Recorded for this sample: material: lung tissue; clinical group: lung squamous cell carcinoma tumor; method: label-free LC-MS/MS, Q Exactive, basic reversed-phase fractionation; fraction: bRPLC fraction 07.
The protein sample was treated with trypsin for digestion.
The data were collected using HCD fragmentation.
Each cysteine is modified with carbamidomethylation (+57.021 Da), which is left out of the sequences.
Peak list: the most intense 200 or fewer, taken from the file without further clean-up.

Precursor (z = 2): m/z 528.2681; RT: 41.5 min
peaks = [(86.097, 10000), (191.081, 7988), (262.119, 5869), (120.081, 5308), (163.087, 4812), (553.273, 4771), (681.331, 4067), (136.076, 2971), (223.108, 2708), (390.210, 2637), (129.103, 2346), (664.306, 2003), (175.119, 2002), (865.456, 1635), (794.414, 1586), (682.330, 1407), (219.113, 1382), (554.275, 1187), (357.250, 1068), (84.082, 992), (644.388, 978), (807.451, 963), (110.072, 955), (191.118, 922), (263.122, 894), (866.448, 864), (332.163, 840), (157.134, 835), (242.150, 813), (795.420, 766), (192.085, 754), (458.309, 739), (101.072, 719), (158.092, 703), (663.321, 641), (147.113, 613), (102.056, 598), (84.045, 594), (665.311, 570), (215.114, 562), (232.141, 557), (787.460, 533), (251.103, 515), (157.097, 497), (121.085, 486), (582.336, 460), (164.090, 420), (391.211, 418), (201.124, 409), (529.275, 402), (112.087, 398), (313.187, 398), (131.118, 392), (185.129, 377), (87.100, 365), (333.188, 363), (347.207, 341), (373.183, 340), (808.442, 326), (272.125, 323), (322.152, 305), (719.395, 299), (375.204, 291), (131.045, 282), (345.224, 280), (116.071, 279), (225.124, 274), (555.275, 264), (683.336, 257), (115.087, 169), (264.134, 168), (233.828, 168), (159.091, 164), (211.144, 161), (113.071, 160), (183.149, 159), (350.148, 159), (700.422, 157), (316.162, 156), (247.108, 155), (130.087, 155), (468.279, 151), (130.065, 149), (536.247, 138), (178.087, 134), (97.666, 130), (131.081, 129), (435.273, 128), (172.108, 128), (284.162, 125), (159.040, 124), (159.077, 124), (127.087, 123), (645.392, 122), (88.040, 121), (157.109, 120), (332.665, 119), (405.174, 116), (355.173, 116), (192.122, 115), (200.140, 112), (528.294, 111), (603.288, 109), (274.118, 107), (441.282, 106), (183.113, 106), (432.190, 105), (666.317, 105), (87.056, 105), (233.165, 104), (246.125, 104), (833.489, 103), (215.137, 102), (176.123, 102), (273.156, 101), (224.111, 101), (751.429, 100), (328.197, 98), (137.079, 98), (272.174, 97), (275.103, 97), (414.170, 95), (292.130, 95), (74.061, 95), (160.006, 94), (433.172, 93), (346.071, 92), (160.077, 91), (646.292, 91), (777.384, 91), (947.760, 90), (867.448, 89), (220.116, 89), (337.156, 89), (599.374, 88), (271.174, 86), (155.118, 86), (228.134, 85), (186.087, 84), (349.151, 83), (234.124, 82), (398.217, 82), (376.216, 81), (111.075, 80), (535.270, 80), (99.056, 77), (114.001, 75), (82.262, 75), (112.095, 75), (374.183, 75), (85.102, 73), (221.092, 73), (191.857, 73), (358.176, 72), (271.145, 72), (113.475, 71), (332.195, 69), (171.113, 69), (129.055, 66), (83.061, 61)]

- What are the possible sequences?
  [Carbamyl]-FAIQYGTGR (99%)

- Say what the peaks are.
  86.097 imm. L/I
191.081 b(1)
262.119 b(2)
120.081 imm. F
163.087 a(1)
553.273 y(5)
681.331 y(6)
136.076 imm. Y
390.210 y(4)
664.306 y(6)-NH3
175.119 y(1)
865.456 y(8)
794.414 y(7)
682.330 y(6) iso1
554.275 y(5) iso1
263.122 b(2) iso1
332.163 y(6)-H2O^2+
157.134 internal-AI-CO
242.150 internal-IQ
795.420 y(7) iso1
192.085 b(1) iso1
101.072 imm. Q
158.092 y(1)-NH3
663.321 y(6)-H2O
84.045 imm. Q-NH3
665.311 y(6)-NH3 iso1
215.114 y(2)-NH3
232.141 y(2)
121.085 imm. F iso1
164.090 a(1) iso1
391.211 y(4) iso1
112.087 imm. R-NH3
313.187 internal-AIQ
185.129 internal-AI
87.100 imm. L/I iso1
333.188 y(3)
347.207 a(3)
373.183 y(4)-NH3
375.204 b(3)
555.275 y(5) iso2
683.336 y(6) iso2
264.134 internal-QY-CO
316.162 y(3)-NH3
536.247 y(5)-NH3
131.081 internal-GT-CO
159.077 internal-GT
157.109 y(1)-H2O
332.665 y(6)-H2O^2+ iso1
666.317 y(6)-NH3 iso2
176.123 y(1) iso1
137.079 imm. Y iso1
292.130 internal-QY
74.061 imm. T
777.384 y(7)-NH3
349.151 internal-QYG
234.124 a(2)
374.183 y(4)-NH3 iso1
221.092 internal-YG